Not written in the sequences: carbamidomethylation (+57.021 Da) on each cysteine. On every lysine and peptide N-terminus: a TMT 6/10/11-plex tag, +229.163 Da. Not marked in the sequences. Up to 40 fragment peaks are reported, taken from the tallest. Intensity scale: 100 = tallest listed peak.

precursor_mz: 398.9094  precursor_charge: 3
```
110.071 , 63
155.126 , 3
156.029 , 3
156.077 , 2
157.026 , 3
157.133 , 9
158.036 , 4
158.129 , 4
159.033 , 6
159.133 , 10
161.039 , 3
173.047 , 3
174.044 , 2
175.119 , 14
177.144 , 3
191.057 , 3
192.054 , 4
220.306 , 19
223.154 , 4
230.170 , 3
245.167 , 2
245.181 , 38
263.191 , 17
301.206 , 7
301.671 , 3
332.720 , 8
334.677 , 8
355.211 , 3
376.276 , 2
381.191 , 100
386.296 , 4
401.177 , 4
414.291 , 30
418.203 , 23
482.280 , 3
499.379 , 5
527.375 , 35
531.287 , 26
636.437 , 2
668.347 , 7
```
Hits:
  ALLHINER	very strong, 99%
Modified residues: only the fixed ones
Matched intensity: 48%
Backbone bonds with an ion: 6 of 7
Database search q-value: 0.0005
Precursor neutral mass: 1193.706 Da
Peak assignments: 110.071 = immonium H; 175.119 = y1; 230.170 = intact tag; 301.206 = b1; 332.720 = b4++; 334.677 = y5++; 386.296 = a2; 401.177 = y3-NH3; 414.291 = b2; 418.203 = y3; 499.379 = a3; 527.375 = b3; 531.287 = y4; 668.347 = y5

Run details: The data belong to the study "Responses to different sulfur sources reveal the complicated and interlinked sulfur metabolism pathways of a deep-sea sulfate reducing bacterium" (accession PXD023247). The origin of the sample is Oceanidesulfovibrio marinus. Sample conditions: run type: fraction series; strain: CS1; material: cells. The protease here was trypsin. Tandem mass spectra were obtained on Q Exactive Plus by means of HCD fragmentation.